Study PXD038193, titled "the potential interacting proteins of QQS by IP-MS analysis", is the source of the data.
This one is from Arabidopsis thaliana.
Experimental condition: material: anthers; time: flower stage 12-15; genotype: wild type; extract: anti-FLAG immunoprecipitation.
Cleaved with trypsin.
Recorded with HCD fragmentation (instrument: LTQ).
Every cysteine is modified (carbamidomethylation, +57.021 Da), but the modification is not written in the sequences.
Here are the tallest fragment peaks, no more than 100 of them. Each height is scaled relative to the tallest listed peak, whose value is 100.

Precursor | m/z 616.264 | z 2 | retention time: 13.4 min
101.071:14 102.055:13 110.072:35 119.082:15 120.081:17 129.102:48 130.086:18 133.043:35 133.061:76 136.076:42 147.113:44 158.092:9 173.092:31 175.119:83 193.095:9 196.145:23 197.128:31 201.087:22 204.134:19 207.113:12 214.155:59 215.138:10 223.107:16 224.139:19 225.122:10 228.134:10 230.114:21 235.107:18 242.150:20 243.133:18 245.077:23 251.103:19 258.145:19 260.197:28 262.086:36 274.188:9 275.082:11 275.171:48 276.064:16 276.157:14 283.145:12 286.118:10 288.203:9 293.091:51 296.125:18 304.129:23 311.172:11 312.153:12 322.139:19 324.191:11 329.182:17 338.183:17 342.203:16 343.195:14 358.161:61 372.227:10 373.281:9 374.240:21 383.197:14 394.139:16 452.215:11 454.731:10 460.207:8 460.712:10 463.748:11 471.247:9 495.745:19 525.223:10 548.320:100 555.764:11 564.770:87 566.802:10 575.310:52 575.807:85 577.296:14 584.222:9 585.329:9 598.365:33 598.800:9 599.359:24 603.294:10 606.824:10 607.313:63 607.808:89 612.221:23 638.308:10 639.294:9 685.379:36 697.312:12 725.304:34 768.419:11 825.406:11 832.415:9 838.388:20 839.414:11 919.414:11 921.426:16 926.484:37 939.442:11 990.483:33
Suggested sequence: AENCHILTCN [85%]
PTMs: only the fixed ones
Molecular formula: C48H78N16O18S2
Monoisotopic mass: 1230.5121 Da
Matched intensity: 18%
Backbone bonds with an ion: 6 of 9
Neutral mass: 1230.513 Da
Cleavage: one end was not made by the enzyme
Residues whose order the peaks leave open: A1-E2, N3-H5
Ion assignments:
133.061,y1
293.091,y2
394.139,y3
201.087,b2
612.221,b5
725.304,b6
838.388,b7
939.442,b8
275.082,y2-H2O
276.064,y2-NH3
921.426,b8-H2O
173.092,a2
584.222,a5
697.312,a6
102.055,imm E
110.072,imm H
133.043,imm C(cam)